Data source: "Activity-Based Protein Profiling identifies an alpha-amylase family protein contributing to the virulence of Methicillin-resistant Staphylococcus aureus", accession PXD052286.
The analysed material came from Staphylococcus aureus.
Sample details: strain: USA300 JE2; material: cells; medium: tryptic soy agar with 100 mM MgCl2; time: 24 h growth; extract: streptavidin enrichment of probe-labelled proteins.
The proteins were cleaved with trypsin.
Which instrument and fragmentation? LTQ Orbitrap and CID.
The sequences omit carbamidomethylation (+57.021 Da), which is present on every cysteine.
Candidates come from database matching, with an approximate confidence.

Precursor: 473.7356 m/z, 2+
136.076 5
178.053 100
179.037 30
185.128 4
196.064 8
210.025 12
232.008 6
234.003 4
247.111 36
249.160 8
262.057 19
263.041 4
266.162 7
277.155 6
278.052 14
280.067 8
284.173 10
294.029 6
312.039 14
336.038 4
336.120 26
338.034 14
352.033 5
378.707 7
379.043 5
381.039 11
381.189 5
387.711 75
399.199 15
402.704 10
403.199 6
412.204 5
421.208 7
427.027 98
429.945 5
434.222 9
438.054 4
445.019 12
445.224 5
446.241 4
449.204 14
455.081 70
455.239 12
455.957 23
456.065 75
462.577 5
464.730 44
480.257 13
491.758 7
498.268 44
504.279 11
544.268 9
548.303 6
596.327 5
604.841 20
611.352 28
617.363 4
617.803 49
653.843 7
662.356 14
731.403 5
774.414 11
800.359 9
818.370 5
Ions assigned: y2 284.173 | y3 399.199 | y4 498.268 | y5 611.352 | y6 774.414 | y6^2 387.711 | y7^2 445.224 | b3 336.120 | b4 449.204 | b7 800.359 | y2-H2O 266.162 | y3-H2O 381.189 | y4-H2O 480.257 | y6-H2O^2 378.707 | a4 421.208 | prec-H2O^2 464.730 | Y immonium 136.076
Likeliest peptide: GDYLVDHK
Chance of being right: 0.99
Mods: none; Calculated mass: 945.4556 Da; Precursor mass error: +1.1 ppm; Cleavages seen: 7 of 7; Protein: 1-pyrroline-5-carboxylate dehydrogenase (rocA, P63939); Residues: 242-249; Taxon: Staphylococcus aureus; Neutral mass: 945.457 Da; Stretches of unproven order: none